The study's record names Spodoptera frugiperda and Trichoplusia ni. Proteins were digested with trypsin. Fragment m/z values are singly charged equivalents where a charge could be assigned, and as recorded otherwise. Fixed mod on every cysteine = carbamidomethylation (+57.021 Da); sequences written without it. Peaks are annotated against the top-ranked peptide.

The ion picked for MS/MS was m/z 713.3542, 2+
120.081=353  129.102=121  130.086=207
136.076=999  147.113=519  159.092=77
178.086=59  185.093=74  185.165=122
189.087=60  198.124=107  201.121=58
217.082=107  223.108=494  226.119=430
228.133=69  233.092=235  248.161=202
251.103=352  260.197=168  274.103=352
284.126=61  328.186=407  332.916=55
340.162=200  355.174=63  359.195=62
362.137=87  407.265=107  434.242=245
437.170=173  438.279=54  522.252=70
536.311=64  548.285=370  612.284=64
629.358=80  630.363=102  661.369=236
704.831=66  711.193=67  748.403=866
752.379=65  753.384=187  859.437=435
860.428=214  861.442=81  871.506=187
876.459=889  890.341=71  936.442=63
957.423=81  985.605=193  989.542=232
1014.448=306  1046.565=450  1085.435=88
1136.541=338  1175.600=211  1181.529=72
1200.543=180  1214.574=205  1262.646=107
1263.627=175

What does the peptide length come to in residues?
The peptide is 12 residues long.

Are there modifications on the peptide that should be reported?
The answer is no.

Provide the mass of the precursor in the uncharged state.
Computed: 1424.694 Da. Method: (m/z − 1.00728) × 2.

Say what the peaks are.
147.113 -> y1 +K, 248.161 -> y2 +T, 434.242 -> y3 +W, 548.285 -> y4 +N, 661.369 -> y5 +L, 748.403 -> y6 +S, 876.459 -> y7 +Q, 989.542 -> y8 +I, 1046.565 -> y9 +G, 1175.600 -> y10 +E, 1262.646 -> y11 +S, 251.103 -> b2 +YS, 437.170 -> b4 +EG, 129.102 -> y1-H2O, 130.086 -> y1-NH3, 859.437 -> y7-NH3, 233.092 -> b2-H2O, 362.137 -> b3-H2O, 860.428 -> b8-H2O, 223.108 -> a2, 189.087 -> internal SE-CO, 217.082 -> internal SE, 228.133 -> internal LN, 274.103 -> internal SEG, 136.076 -> Y immonium, 159.092 -> W immonium

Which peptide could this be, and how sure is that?
YSEGIQSLNWTK [99%]

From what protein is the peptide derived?
FACT complex subunit (LOC118267073, A0A9R0E4E5, Spodoptera frugiperda), residues 899 to 910 (shared; other genes: 2).

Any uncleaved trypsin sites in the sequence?
It has none.

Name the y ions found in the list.
y1, y2, y3, y4, y5, y6, y7, y8, y9, y10 and y11.

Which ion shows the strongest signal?
The peak at m/z 136.076 is Y immonium: the immonium ion of tyrosine.